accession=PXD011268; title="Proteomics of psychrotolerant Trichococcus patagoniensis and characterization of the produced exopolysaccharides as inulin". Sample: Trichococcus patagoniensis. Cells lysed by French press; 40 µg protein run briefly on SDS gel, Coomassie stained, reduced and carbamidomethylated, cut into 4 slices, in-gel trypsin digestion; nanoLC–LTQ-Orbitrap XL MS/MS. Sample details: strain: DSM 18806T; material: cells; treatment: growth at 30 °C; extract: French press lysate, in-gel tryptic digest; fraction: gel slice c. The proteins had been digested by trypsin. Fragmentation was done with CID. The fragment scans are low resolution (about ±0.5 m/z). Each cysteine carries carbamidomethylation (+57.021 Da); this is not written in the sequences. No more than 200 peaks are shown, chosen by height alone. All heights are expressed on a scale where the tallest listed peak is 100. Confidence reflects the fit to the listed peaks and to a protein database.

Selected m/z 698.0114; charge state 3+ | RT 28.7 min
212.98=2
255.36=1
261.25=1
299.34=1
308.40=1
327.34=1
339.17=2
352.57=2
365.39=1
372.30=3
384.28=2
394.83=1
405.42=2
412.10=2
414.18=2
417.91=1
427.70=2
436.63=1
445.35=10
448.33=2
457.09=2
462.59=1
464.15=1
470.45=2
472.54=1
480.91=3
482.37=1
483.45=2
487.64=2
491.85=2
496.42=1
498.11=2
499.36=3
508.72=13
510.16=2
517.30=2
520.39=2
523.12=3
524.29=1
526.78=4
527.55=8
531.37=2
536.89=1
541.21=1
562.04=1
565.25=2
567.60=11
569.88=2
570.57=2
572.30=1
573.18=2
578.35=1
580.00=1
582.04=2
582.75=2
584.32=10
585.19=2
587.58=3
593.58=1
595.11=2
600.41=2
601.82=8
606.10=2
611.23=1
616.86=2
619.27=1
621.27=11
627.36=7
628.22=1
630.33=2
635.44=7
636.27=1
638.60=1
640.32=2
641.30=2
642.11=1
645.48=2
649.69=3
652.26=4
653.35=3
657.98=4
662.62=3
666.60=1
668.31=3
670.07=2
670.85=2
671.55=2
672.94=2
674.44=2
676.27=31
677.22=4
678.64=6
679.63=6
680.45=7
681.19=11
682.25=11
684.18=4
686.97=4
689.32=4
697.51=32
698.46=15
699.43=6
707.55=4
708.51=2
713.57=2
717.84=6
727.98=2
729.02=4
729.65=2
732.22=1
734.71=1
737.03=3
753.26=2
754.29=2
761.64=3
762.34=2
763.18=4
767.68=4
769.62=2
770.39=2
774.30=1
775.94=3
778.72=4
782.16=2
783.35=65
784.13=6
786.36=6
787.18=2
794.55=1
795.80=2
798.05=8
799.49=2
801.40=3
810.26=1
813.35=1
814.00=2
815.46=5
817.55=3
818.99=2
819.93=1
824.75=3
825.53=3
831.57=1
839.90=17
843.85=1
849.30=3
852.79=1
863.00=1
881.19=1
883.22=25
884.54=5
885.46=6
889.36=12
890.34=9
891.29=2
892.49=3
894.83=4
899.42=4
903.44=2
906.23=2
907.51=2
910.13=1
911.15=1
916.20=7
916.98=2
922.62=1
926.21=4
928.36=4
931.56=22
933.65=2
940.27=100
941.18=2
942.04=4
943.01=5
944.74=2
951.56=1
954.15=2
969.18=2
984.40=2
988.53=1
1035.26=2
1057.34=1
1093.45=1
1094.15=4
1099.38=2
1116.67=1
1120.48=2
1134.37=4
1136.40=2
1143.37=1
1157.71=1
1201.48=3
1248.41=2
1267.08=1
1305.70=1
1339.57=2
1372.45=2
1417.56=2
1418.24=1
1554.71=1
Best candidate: LVNSLMENGYIDRNPDNK - 99%
Chemical formula: C88H142N26O31S
Calculated monoisotopic mass: 2091.0055 Da
Precursor error: +3.3 ppm
Intensity explained: 29%
Bonds covered: 6 of 17
Protein's organism: Trichococcus patagoniensis
Measured neutral mass: 2091.012 Da
Ion assignments: 567.60 is y9 2+; 640.32 is b6-H2O; 717.84 is y12 2+; 783.35 is y13 2+; 839.90 is y14 2+; 883.22 is y15 2+; 931.56 is y16-H2O 2+; 940.27 is y16 2+